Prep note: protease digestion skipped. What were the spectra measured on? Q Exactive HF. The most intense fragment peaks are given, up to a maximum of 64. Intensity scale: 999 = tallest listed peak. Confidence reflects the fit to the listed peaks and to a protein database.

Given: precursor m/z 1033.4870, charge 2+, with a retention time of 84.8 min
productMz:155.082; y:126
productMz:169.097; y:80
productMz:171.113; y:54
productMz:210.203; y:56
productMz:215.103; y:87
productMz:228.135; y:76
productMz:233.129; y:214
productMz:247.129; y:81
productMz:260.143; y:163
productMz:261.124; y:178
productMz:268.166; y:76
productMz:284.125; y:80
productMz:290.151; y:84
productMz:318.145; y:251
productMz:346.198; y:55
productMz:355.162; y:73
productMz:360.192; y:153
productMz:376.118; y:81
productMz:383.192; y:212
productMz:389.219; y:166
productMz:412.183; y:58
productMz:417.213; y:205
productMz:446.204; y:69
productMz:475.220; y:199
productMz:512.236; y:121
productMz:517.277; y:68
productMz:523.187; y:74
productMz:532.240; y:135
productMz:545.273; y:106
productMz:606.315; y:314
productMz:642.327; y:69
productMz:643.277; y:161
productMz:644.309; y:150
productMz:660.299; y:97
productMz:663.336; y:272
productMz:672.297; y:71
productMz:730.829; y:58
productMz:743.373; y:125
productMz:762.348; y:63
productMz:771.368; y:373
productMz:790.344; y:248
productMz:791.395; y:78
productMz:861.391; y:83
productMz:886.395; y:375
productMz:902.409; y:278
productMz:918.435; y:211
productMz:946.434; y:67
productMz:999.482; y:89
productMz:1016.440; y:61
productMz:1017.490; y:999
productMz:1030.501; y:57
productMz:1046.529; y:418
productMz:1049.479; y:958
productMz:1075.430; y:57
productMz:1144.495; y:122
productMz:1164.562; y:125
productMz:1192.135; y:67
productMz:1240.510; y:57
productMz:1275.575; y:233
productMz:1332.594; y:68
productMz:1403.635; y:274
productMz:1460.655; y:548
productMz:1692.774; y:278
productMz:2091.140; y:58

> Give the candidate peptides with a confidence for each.
MKPAVDEMFPEGAGPYVDL
Estimated confidence: confident
Not ruled out: none close

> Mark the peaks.
  247.13 y2+
  346.20 y3+
  606.32 y5+
  663.34 y6+
  791.40 y8+
  1017.49 y10+
  1164.56 y11+
  260.14 b2+
  642.33 b6+
  771.37 b7+
  902.41 b8+
  1049.48 b9+
  1275.58 b11+
  1332.59 b12+
  1403.64 b13+
  1460.66 b14+
  730.83 b14++
  999.48 y10-H2O+
  743.37 a7+
  155.08 int(GP)
  169.10 int(PA)
  171.11 int(AV)
  215.10 int(VD)
  233.13 int(PY-CO)
  261.12 int(PY)
  268.17 int(PAV)
  284.13 int(PEG)
  318.15 int(GPY)
  355.16 int(PEGA)
  360.19 int(PYV)
  376.12 int(DEM)
  383.19 int(PAVD)
  412.18 int(PEGAG)
  417.21 int(GPYV)
  475.22 int(PYVD)
  512.24 int(PAVDE)
  523.19 int(DEMF)
  643.28 int(PAVDEM)

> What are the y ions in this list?
y2, y3, y5, y6, y8, y10 and y11.

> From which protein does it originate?
COP9 signalosome complex subunit 9 (COPS9, Q8WXC6), residues 1 to 19.

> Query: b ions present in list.
b2, b6, b7, b8, b9, b11, b12, b13 and b14.